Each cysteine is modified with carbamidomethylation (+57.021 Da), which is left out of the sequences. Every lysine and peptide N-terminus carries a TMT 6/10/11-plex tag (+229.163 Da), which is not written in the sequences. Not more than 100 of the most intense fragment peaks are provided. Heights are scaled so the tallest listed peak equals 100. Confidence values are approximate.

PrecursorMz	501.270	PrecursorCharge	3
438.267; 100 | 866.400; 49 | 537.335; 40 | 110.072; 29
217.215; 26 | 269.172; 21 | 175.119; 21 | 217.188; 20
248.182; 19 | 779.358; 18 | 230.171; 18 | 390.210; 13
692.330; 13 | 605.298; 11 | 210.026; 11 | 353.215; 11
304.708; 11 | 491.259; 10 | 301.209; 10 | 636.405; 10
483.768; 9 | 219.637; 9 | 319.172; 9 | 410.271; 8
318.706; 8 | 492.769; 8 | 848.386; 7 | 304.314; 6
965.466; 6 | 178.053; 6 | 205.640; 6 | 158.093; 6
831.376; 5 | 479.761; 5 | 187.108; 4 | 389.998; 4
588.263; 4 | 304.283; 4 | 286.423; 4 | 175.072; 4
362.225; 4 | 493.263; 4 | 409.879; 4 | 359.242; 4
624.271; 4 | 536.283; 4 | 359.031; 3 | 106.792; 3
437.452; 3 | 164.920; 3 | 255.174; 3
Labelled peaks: 110.072 immonium H, 158.093 y1-NH3, 175.072 internal-SS, 175.119 y1, 187.108 internal-VS, 219.637 b2^2, 230.171 whole tag, 269.172 b3^2, 301.209 b1, 318.706 b4^2, 319.172 y3, 353.215 b5-H2O^2, 362.225 b5^2, 390.210 y4, 410.271 a2, 438.267 b2, 491.259 y5, 537.335 b3, 605.298 y6, 636.405 b4, 692.330 y7, 779.358 y8, 848.386 y9-H2O, 866.400 y9, 965.466 y10
Rank 1: AHVVSSSNTASGR
Estimated probability: 99%
Modified residues: only the fixed ones | Theoretical neutral mass: 1500.7848 Da | Intensity explained: 71% | Source protein: Serine protease HTRA3 (Htra3, D3ZA76) | Position in protein: 196-208 | Protein's organism: Rattus norvegicus | Neutral mass: 1500.788 Da

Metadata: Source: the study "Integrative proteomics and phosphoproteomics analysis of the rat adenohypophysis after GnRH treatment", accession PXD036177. Species: Rattus norvegicus. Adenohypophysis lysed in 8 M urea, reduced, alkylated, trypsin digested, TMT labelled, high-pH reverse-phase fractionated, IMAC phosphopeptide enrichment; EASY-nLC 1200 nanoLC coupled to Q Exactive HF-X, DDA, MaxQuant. Sample details: material: adenohypophysis; multiplexed conditions: negative control and GnRH (gonadorelin) treated. The sample was digested using trypsin. Fragmentation technique: HCD.